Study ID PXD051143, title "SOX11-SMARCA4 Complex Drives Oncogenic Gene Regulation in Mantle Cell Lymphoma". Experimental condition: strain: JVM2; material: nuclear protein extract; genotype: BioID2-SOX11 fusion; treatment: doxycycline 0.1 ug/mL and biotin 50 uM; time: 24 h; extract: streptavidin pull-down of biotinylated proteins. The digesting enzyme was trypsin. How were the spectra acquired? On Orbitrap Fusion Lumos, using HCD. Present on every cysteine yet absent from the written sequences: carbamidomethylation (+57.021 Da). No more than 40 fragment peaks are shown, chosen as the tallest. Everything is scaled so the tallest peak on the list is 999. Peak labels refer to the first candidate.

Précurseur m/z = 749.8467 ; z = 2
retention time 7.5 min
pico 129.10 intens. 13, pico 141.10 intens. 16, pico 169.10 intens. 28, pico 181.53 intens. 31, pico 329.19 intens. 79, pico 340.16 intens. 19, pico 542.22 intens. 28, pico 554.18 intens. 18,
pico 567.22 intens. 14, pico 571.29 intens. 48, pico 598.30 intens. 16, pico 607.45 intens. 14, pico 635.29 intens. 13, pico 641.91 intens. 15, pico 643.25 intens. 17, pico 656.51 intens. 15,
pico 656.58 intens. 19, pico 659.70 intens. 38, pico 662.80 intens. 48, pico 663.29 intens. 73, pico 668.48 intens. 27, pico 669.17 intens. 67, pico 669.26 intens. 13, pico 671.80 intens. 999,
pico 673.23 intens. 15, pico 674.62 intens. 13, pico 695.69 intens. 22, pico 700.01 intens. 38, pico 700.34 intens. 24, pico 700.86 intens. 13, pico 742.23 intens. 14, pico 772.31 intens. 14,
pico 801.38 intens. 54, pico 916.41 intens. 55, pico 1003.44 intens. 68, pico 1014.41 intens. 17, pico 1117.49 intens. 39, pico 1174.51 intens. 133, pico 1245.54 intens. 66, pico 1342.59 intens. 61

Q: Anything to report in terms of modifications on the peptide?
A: No reportable modification.

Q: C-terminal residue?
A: Arginine, R.

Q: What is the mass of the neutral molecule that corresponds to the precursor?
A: Mass (neutral) 1497.679 Da, computed as (m/z − 1.00728) × 2.

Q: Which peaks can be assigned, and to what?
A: y3 +PGR at 329.19, y6 +GGQ at 571.29, y7 +E at 700.34, y8 +T at 801.38, y9 +D at 916.41, y10 +S at 1003.44, y11 +N at 1117.49, y12 +G at 1174.51, y13 +A at 1245.54, y14 +P at 1342.59, y14²⁺ at 671.80, y14-H2O²⁺ at 662.80, y14-NH3²⁺ at 663.29, a2 at 129.10, internal-PA-CO at 141.10, internal-PA at 169.10, internal-PAGN at 340.16, internal-PAGNSD at 542.22

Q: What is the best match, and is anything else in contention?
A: GVPAGNSDTEGGQPGR
Probability correct: 99%
Alternative assignments: none found